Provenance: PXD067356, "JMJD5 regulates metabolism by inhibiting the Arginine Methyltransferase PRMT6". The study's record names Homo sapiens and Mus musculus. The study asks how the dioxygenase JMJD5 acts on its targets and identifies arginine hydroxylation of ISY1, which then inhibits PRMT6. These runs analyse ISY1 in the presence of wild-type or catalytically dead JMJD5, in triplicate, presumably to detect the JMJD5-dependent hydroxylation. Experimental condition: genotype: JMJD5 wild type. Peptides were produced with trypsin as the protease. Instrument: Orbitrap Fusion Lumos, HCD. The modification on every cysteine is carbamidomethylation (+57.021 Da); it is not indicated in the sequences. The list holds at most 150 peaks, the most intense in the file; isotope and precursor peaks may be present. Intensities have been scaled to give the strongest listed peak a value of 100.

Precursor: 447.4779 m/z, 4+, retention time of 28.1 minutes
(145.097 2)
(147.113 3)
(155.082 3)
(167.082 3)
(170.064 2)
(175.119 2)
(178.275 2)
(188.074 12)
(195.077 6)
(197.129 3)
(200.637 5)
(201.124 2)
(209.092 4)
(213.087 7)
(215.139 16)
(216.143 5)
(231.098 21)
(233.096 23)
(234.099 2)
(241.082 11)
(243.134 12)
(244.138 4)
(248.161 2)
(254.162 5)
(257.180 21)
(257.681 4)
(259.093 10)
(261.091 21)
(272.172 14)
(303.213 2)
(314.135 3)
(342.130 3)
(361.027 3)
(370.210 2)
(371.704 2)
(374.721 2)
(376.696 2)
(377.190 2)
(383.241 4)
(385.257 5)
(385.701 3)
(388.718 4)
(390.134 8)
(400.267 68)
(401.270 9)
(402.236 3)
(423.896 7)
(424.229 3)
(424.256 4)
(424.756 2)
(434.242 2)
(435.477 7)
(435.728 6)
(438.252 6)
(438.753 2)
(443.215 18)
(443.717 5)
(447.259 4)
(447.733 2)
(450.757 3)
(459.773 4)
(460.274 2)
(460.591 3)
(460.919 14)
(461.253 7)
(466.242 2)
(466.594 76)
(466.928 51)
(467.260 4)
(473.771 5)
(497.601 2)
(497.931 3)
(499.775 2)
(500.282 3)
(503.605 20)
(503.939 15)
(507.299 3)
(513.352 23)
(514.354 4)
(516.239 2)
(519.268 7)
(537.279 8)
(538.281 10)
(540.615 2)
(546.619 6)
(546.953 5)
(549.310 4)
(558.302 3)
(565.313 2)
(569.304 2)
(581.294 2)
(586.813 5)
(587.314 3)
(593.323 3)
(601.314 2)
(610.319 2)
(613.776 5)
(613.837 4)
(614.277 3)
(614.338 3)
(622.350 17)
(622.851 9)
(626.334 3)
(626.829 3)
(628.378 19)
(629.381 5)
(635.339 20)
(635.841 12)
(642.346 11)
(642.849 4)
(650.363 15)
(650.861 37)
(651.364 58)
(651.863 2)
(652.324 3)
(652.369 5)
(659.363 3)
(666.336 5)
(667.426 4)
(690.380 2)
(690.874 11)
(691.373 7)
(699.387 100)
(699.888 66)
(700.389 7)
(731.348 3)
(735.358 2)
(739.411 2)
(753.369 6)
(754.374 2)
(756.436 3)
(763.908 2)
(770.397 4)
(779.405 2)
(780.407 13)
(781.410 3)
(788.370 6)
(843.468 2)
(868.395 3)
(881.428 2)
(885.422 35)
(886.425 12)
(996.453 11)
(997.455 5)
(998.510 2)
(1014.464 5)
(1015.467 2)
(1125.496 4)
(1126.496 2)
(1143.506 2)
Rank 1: MEEPGPRFSQDLPRK
Confidence: 99%
Molecular formula: C77H123N23O24S | Cleavages seen: 11 of 14 | From protein: MRN complex-interacting protein (MRNIP, Q6NTE8) | Location: 135-149 | Order taken from the database: M1-E2, P6-F8
Matched peaks:
147.11,y1
155.08,internal-PG
200.64,y3++
231.10,internal-EE-CO
233.10,a2
234.10,a2 iso1
241.08,internal-EE-H2O
254.16,internal-PR
257.18,y4++
257.68,y4++ iso1
259.09,internal-EE
261.09,b2
303.21,y2
370.21,y6-NH3++
383.24,y3-NH3
390.13,b3
400.27,y3
401.27,y3 iso1
434.24,y11+++
466.59,y12+++
466.93,y12+++ iso1
467.26,y12+++ iso2
513.35,y4
514.35,y4 iso1
516.24,b9++
519.27,internal-RFSQ
565.31,y9-NH3++
613.84,y10-NH3++
614.34,y10-NH3++ iso1
622.35,y10++
622.85,y10++ iso1
628.38,y5
629.38,y5 iso1
642.35,y11-NH3++
642.85,y11-NH3++ iso1
650.86,y11++
651.36,y11++ iso1
651.86,y11++ iso2
690.38,y12-H2O++
690.87,y12-NH3++
691.37,y12-NH3++ iso1
699.39,y12++
699.89,y12++ iso1
700.39,y12++ iso2
731.35,internal-PRFSQD
739.41,y6-NH3
756.44,y6
763.91,y13++
843.47,y7